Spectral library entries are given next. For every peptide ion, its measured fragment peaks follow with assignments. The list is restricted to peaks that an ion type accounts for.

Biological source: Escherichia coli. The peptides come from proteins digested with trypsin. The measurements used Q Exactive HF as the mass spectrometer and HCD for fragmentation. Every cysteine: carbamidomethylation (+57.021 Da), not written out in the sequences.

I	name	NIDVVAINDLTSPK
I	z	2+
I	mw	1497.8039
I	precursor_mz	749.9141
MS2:
129.103; 30 <y(1)-H2O>
143.118; 14 <internal-VA-CO>
147.113; 30 <y(1)>
171.113; 16 <internal-VA>
187.108; 21 <internal-DV-CO>
200.140; 20 <a(2)>
201.124; 14 <internal-ID-CO>
215.104; 20 <internal-DV>
228.135; 36 <b(2)>
229.119; 31 <internal-ID>
286.141; 21 <internal-TSP>
343.162; 100 <b(3)>
414.200; 24 <internal-AIND>
414.236; 40 <y(4)-H2O>
432.246; 20 <y(4)>
442.231; 48 <b(4)>
545.332; 24 <y(5)>
774.401; 38 <y(7)>
887.486; 47 <y(8)>
958.523; 97 <y(9)>
1057.591; 87 <y(10)>
1156.662; 13 <y(11)>
1271.692; 14 <y(12)>
Confidence: 0.99